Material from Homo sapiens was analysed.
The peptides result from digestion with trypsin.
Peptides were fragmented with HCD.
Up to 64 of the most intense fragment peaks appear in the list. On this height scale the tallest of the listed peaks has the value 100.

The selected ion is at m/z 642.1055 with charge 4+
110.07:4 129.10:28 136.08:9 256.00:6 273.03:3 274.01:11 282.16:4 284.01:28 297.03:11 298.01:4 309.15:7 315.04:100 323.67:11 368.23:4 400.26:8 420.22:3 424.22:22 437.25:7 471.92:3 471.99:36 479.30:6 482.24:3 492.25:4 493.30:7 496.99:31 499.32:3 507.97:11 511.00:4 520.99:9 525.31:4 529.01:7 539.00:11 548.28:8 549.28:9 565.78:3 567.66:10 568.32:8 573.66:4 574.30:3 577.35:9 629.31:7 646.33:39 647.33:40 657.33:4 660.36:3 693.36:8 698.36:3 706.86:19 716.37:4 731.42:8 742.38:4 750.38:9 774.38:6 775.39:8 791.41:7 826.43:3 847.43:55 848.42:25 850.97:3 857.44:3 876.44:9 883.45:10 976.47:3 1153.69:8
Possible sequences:
1) SAKIVVHLHPAPPNKEPGPFQSSK 0.90
Modified residues: none | Elemental formula: C117H185N33O32 | Monoisotopic mass: 2564.3863 Da | Intensity explained: 30% | Backbone bonds with an ion: 11 of 23 | Protein: Vacuolar protein-sorting-associated protein 36 (VPS36, Q86VN1) | Taxon: Homo sapiens
Matched peaks:
Imm-H	110.07
y1-H2O	129.10
int. PPN	309.15
b7^2	368.23
b4	400.26
y8^2	424.22
int. PPNK	437.25
b9^2	493.30
b5	499.32
b16^3	573.66
b11^2	577.35
y6	693.36
y13-NH3^2	698.36
y13^2	706.86
b14^2	731.42
y14^2	742.38
y7	750.38
y8	847.43
b16-H2O^2	850.97
y9	976.47
b11	1153.69